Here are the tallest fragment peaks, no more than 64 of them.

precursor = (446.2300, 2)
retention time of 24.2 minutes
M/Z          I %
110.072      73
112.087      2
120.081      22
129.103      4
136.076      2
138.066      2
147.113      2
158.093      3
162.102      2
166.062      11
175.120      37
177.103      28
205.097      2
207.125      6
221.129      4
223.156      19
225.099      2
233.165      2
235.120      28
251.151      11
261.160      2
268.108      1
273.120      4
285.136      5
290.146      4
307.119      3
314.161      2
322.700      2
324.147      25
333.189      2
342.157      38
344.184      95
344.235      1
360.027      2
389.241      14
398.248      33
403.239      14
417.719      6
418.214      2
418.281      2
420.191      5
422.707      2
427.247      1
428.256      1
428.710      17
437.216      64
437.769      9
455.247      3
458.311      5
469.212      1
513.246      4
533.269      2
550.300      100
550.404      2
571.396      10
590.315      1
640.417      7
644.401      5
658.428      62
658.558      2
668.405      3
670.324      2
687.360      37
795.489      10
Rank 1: GFHIFDR, probability 0.99
Modifications: none | Chemical formula: C42H58N12O10 | Theoretical neutral mass: 890.4399 Da | Error: +6.2 ppm | Explained intensity: 68% | Bond coverage: 6 of 6 | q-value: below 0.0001 | From protein: Hydrogenase, putative (DVU_2400, Q729F1) | Protein positions: 107-113 | Species: Nitratidesulfovibrio vulgaris | Neutral mass: 890.445 Da | Residues the ladder does not order: none
Peak labels: 110.072 immonium H | 112.087 immonium R-17 | 120.081 immonium F | 158.093 y1-17 | 175.120 y1 | 177.103 a2 | 205.097 b2 | 223.156 internal HI-28 | 233.165 internal IF-28 | 251.151 internal HI | 261.160 internal IF | 273.120 y2-17 | 285.136 internal FH | 290.146 y2 | 314.161 a3 | 324.147 b3-18 | 342.157 b3 | 344.184 y5(2+) | 417.719 y6(2+) | 420.191 y3-17 | 437.216 y3 | 513.246 internal HIFD | 533.269 y4-17 | 550.300 y4 | 687.360 y5

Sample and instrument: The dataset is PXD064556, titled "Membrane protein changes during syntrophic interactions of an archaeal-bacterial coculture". Species in the dataset: Nitratidesulfovibrio vulgaris str. Hildenborough and Methanococcus maripaludis S2. The protease used was trypsin. Spectra were recorded on Orbitrap Exploris 480 using HCD fragmentation.